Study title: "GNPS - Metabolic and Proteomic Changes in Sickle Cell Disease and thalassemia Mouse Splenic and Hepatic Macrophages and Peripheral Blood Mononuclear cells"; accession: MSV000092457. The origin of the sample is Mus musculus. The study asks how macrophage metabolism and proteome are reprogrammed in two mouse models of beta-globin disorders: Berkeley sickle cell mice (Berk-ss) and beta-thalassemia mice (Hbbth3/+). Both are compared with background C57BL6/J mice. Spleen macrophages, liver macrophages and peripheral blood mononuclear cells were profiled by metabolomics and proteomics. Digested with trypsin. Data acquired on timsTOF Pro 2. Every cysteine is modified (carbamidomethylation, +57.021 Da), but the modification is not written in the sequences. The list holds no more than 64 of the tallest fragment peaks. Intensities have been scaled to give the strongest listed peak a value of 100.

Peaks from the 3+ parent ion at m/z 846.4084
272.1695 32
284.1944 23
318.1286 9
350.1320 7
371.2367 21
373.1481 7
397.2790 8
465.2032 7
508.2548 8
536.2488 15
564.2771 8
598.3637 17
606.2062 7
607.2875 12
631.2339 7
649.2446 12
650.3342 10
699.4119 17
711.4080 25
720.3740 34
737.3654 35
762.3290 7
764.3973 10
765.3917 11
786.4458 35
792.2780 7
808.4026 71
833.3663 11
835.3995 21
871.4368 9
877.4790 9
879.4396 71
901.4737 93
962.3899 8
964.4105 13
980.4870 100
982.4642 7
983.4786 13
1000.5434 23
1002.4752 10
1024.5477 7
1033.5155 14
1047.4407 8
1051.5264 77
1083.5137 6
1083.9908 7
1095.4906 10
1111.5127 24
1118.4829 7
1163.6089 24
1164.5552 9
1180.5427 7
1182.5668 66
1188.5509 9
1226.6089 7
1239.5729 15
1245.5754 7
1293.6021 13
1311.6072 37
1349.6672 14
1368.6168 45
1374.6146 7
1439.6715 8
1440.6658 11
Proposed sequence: ALVIGGEACMWGEYVDSTNLVPR (0.99)
Modified residues: only the fixed ones; Elemental formula: C111H173N29O35S2; Explained intensity: 30%; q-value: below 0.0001; Organism: Mus musculus; Precursor neutral mass: 2536.203 Da; Order not shown by the fragments: A1-V3, G5-A8, N19-L20, P22-R23
Ion assignments:
272.17 y2
284.19 b3
350.13 GEY internal
371.24 y3
373.15 WGE internal
397.28 b4
598.36 y5
699.41 y6
711.41 b8
786.45 y7
871.44 b9
901.47 y8
1000.54 y9
1002.48 b10
1163.61 y10
1188.55 b11
1245.58 b12
1349.67 y12
1374.61 b13